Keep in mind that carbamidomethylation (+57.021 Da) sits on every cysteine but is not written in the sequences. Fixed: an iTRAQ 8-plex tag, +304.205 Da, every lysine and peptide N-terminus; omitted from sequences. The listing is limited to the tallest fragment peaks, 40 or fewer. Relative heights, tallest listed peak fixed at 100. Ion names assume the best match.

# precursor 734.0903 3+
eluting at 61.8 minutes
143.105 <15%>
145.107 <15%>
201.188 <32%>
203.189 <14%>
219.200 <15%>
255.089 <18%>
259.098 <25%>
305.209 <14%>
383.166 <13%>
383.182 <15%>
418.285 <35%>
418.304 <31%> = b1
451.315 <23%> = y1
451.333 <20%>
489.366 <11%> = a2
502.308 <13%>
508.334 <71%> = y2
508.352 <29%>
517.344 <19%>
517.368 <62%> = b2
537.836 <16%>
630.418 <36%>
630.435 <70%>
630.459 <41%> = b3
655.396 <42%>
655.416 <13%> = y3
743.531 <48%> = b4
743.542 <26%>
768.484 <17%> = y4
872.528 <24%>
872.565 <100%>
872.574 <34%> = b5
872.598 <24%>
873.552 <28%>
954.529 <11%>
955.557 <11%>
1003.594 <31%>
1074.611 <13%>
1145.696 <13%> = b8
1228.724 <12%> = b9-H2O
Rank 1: LVLLEMAATGELFGK
Confidence: 99%
Formula: C87[13C]14H170N22[15N]2O27S | Mass error: -14.0 ppm | Intensity explained: 34% | Bond coverage: 10 of 14 | Protein match: Phosphotransferase (Ahy_B06g079825, A0A444YG84) | Residues: 328-342 | Precursor neutral mass: 2199.249 Da | Stretches of unproven order: M6-A8, T9-E11

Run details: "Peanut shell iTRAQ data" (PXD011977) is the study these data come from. Material from Arachis hypogaea was analysed. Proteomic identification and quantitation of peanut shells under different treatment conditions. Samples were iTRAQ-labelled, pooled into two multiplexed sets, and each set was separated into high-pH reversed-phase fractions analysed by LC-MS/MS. The sample: run type: fraction series; material: shell; extract: high-pH reversed-phase peptide fraction; itraq channels: mixed treatment conditions. Enzyme: trypsin. The mass spectrometer was TripleTOF 5600.